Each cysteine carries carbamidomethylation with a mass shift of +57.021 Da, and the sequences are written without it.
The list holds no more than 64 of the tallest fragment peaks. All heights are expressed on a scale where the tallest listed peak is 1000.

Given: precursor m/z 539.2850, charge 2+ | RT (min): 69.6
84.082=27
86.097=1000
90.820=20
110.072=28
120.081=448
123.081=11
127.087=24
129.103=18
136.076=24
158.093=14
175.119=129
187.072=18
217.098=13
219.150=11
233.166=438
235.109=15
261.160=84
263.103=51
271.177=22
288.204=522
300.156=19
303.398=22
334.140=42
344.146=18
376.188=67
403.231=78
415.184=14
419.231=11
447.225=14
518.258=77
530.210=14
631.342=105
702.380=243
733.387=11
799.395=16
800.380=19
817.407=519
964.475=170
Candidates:
- IFDALN[+0.9840]DIR, 0.99
Modifications: deamidation on N6 | Theoretical neutral mass: 1076.5502 Da | Error: +4.8 ppm | Cleavages seen: 8 of 8 | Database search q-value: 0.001 | Neutral mass: 1076.555 Da
Marked peaks:
imm. L/I	86.10
imm. F	120.08
y1-17	158.09
y1	175.12
DA internal	187.07
a2	233.17
FD-28 internal	235.11
b2	261.16
FD internal	263.10
y2-17	271.18
y2	288.20
DAL internal	300.16
FDA internal	334.14
LN[+0.9840]D internal	344.15
b3	376.19
y3	403.23
DALN[+0.9840] internal	415.18
a4	419.23
b4	447.23
y4	518.26
y5	631.34
y6	702.38
y7-18	799.40
y7-17	800.38
y7	817.41
y8	964.48

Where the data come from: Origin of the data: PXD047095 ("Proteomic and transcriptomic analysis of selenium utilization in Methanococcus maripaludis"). Organism: Methanococcus maripaludis. The study asks which genes and proteins of the methanogenic archaeon Methanococcus maripaludis respond to selenium supply. Five replicate cultures grown with selenite (culture 0) were serially passaged eight times in selenium-free medium (cultures 1 to 8), and the proteome and transcriptome of selenium-adequate and selenium-depleted cells were compared. Selenium sources and putative transporter mutants were further tested with a reporter strain. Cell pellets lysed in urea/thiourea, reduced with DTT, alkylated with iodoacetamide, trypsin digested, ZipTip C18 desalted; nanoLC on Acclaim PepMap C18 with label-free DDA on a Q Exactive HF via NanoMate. Experimental condition: strain: JJ (DSM 2067); genome: CP026606; material: cells; medium: McSe medium. The peptides result from digestion with trypsin. The technique used to fragment the peptides was HCD.